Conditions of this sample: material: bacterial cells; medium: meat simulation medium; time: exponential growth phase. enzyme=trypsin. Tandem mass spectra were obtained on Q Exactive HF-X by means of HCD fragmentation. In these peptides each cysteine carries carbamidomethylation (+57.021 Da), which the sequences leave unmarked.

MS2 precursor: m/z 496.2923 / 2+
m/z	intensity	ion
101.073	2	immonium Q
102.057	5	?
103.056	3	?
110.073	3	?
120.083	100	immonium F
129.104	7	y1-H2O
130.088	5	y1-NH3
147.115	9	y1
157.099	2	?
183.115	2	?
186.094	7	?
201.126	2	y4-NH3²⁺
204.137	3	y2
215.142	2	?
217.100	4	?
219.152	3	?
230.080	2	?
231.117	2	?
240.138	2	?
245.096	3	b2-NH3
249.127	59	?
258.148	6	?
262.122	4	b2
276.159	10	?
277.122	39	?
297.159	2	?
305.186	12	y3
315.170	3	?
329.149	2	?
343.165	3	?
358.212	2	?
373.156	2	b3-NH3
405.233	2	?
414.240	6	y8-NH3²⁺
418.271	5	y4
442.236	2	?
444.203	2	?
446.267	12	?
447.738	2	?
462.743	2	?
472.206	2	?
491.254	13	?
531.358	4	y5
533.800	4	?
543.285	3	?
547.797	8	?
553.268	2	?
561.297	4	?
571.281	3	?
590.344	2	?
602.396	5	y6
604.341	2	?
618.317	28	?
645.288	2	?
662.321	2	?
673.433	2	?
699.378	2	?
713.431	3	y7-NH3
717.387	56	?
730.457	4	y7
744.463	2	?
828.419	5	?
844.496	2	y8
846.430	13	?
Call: FNQALITGK, probability 90%
Modified residues: none
Formula: C45H74N12O13
Calculated monoisotopic mass: 990.5498 Da
Share of listed intensity explained: 34%
Bond coverage: 8 of 8
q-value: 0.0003
Order taken from the database: none
Likely also present: FEVGDGIEK (2+, m/z 497.25): 276.16 = y2, 277.12 = b2, 446.27 = y4, 561.30 = y5, 618.32 = y6, 717.39 = y7, 846.43 = y8